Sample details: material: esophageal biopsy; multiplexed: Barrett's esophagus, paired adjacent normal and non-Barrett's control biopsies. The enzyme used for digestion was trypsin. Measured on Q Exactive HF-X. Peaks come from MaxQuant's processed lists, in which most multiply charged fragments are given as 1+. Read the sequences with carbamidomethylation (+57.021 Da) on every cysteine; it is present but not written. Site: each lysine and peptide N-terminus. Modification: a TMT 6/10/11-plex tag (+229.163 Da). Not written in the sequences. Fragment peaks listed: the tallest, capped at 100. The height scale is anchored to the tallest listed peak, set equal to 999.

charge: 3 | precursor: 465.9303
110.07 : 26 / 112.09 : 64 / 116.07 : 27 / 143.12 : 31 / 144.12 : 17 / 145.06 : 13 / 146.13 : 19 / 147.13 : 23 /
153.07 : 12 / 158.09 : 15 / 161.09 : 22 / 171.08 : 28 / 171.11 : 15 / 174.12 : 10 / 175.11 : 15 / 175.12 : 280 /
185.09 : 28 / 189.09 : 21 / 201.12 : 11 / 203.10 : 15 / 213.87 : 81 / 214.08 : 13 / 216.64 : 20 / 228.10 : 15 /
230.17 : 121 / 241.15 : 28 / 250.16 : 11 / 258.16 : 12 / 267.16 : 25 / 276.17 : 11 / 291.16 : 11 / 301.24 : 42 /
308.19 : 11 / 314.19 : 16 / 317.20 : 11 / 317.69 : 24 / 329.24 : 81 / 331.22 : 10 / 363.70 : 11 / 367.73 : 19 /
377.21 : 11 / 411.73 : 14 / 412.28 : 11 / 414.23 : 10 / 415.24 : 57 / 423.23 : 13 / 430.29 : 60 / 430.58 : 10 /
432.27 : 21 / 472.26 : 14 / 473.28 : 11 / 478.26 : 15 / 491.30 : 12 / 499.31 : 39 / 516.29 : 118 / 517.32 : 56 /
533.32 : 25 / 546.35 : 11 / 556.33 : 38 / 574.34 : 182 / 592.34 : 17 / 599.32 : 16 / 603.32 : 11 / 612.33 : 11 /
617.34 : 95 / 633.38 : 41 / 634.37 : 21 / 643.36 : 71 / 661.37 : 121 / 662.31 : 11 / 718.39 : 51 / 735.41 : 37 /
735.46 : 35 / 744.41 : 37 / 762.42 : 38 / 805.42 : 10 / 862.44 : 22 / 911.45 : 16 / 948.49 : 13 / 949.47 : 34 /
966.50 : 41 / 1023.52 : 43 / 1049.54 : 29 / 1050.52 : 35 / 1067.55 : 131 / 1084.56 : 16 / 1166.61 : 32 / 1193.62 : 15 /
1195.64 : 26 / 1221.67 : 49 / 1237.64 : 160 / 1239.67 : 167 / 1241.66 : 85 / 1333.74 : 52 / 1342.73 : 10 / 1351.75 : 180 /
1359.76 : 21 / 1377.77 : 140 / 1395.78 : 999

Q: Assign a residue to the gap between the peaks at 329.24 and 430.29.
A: A difference of 101.05 is observed; it matches threonine (T), residue mass 101.05.

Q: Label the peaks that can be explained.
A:
  112.09 R-NH3 immonium
  145.06 int. SG
  158.09 y1-NH3
  161.09 int. TS-CO
  171.08 int. TS-H2O
  175.11 int. TT-CO
  175.12 y1
  185.09 int. TT-H2O
  189.09 int. TS
  203.10 int. TT
  216.64 y3²⁺
  230.17 intact tag
  258.16 y4-H2O²⁺
  267.16 y4²⁺
  301.24 a1
  314.19 y2-NH3
  317.69 y5²⁺
  329.24 b1
  331.22 y2
  411.73 y7²⁺
  412.28 b2-H2O
  415.24 y3-NH3
  430.29 b2
  432.27 y3
  499.31 b3-H2O
  516.29 y4-NH3
  517.32 b3
  533.32 y4
  546.35 a4
  556.33 b4-H2O
  574.34 b4
  617.34 y5-NH3
  633.38 a5
  634.37 y5
  643.36 b5-H2O
  661.37 b5
  718.39 y6-NH3
  735.41 y6
  744.41 b6-H2O
  762.42 b6
  805.42 y7-NH3
  862.44 y8-NH3
  948.49 y9-H2O
  949.47 y9-NH3
  966.50 y9
  1049.54 y10-H2O
  1050.52 y10-NH3
  1067.55 y10
  1221.67 b10
  1395.78 precursor

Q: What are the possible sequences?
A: VTSGSTTTTRR
Estimated probability: 99%